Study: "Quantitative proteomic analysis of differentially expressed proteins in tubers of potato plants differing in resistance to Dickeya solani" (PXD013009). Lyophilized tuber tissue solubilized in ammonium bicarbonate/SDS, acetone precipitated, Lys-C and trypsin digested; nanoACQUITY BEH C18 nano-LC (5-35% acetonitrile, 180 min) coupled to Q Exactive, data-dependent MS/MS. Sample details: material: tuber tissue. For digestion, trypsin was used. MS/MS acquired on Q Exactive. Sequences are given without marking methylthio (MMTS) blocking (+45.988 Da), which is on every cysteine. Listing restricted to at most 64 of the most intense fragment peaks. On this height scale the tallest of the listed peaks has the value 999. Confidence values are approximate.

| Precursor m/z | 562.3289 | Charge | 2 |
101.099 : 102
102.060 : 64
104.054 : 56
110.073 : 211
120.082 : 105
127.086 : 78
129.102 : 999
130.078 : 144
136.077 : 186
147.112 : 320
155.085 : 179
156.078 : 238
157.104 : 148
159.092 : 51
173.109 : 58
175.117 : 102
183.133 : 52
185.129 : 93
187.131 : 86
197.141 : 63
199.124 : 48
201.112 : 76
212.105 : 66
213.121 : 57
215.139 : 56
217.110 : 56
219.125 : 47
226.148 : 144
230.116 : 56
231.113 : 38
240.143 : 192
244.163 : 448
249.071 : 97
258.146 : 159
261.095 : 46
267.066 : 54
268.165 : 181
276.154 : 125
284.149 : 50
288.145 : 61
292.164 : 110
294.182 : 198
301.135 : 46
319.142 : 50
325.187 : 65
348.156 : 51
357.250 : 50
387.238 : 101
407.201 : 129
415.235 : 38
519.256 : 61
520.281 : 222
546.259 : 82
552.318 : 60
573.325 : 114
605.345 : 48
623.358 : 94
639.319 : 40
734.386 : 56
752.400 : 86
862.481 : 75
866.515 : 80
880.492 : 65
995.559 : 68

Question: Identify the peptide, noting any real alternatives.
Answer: KEAFYKLPK, 99%

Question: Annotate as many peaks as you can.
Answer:
120.082  immonium F
129.102  y1-H2O
136.077  immonium Y
147.112  y1
230.116  b4-NH3^2+
244.163  y2
258.146  b2
348.156  internal-EAF
357.250  y3
552.318  internal-FYKL
639.319  b5
862.481  b7-H2O
866.515  y7
880.492  b7
995.559  y8

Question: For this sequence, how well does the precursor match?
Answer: Calculation gives m/z 562.3291, hence an error of -0.4 ppm.

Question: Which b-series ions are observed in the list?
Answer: b2, b5 and b7.

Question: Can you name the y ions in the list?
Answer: y1, y2, y3, y7 and y8.

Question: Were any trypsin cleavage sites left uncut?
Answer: No cut occurred after K1 and K6, so the count is 2.